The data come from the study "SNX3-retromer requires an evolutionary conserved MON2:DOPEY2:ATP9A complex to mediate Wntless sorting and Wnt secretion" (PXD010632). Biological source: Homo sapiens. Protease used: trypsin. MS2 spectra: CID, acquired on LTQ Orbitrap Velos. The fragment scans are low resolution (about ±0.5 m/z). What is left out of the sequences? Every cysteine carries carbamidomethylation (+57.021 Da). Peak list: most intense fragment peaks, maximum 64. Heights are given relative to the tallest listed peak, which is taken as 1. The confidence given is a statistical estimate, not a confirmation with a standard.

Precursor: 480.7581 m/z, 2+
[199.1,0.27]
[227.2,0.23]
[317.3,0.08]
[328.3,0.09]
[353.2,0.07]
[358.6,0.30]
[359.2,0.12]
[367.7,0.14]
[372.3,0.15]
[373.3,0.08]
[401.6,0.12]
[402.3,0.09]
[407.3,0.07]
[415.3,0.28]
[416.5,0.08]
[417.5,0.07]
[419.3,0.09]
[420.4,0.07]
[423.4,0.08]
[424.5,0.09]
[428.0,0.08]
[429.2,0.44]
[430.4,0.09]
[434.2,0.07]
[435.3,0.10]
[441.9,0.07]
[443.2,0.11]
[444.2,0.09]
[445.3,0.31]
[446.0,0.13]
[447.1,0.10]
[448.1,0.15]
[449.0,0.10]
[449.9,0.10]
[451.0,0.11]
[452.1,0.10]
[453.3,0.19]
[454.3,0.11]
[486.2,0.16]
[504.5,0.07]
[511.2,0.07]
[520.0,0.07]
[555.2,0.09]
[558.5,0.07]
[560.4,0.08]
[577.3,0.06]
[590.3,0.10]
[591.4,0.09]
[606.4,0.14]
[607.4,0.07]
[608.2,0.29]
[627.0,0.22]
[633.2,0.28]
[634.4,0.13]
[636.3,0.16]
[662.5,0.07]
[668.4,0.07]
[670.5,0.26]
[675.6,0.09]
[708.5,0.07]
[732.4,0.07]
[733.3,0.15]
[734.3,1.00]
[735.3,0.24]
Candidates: {"LLTFGCNK(+8)": "high, 98%"}
Molecular formula: C36[13C]6H69N9[15N]2O12S | Matched intensity: 33% | Cleavages seen: 4 of 7 | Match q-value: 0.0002 | From protein: Serine/threonine-protein kinase Nek9 (NEK9, Q8TD19) | Protein's organism: Homo sapiens | Observed mass: 959.502 Da | Residues whose order the peaks leave open: C6-K8
Peak annotations:
y6	734.3
y3	429.2
y5	633.2
a2	199.1
y6 M+1	735.3
b2	227.2
y4	486.2
y6++	367.7
y3 M+1	430.4
b3	328.3
y5++	317.3